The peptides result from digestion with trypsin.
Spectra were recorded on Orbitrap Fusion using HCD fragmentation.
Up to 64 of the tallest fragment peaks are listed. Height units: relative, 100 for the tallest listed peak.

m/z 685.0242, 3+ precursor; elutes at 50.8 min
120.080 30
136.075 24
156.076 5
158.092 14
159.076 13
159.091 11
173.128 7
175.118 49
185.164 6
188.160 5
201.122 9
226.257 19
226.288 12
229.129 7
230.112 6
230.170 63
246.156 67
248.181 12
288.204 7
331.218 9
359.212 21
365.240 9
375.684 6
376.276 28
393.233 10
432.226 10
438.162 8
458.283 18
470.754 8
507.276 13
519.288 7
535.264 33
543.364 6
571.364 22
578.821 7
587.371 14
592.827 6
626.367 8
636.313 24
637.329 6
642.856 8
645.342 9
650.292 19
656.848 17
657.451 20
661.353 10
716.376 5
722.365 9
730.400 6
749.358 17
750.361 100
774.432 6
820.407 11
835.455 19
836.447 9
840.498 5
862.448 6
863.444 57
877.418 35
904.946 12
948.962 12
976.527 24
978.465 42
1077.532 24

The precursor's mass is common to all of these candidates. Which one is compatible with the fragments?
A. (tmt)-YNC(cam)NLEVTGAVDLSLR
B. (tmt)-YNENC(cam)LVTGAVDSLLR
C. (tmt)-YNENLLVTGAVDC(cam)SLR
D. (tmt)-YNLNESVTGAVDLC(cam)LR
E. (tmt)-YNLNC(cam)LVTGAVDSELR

Candidate C. Matched b and y fragment ions: 4 for A, 6 for B, 14 for C, 5 for D and 4 for E.

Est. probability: 0.99
Ions assigned: 136.075: immonium Y, 158.092: y(1)-NH3, 159.076: int. TG, 173.128: int. VT-CO, 175.118: y(1), 201.122: int. VT, 230.112: int. TGA, 230.170: whole tag, 288.204: y(2), 365.240: a(1), 393.233: b(1), 507.276: b(2), 535.264: y(4), 636.313: b(3), 650.292: y(5), 722.365: a(4), 749.358: y(6), 750.361: b(4), 835.455: a(5), 863.444: b(5), 877.418: y(8), 976.527: b(6), 978.465: y(9), 1077.532: y(10)